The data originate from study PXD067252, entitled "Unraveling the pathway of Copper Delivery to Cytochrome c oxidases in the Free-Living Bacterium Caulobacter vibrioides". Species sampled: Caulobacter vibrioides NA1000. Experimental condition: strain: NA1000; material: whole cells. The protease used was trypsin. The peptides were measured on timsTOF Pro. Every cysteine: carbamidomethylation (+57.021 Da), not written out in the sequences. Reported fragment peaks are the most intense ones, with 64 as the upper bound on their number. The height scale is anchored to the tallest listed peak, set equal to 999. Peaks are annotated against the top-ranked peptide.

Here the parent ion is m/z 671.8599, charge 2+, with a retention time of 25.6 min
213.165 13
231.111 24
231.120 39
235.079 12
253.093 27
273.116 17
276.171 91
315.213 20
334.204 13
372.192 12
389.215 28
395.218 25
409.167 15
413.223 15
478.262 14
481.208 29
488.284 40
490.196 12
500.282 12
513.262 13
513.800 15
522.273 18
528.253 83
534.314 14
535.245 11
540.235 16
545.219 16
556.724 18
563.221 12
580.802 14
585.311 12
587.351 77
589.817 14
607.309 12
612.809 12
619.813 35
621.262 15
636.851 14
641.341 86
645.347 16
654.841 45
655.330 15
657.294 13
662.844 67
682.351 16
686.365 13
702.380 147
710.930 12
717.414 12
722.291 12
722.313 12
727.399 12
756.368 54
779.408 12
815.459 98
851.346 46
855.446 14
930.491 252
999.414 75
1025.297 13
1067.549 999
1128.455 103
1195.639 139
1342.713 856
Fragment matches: 1067.549 (y9); 1342.713 (precursor); 930.491 (y8); 702.380 (y6); 1195.639 (y10); 815.459 (y7); 276.171 (b2); 641.341 (b5); 528.253 (b4); 587.351 (y5); 756.368 (b6); 488.284 (y4); 481.208 (internal-HDID); 389.215 (y3); 253.093 (internal-HD); 395.218 (b3-H2O); 273.116 (y2-NH3); 589.817 (y10-NH3 2+); 372.192 (y3-NH3)
Suggested sequence: FKHDIDVVVDR [near certain]
Matched intensity: 77%; Bonds covered: 8 of 10; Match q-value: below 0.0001; Precursor neutral mass: 1341.705 Da; Order not shown by the fragments: V9-R11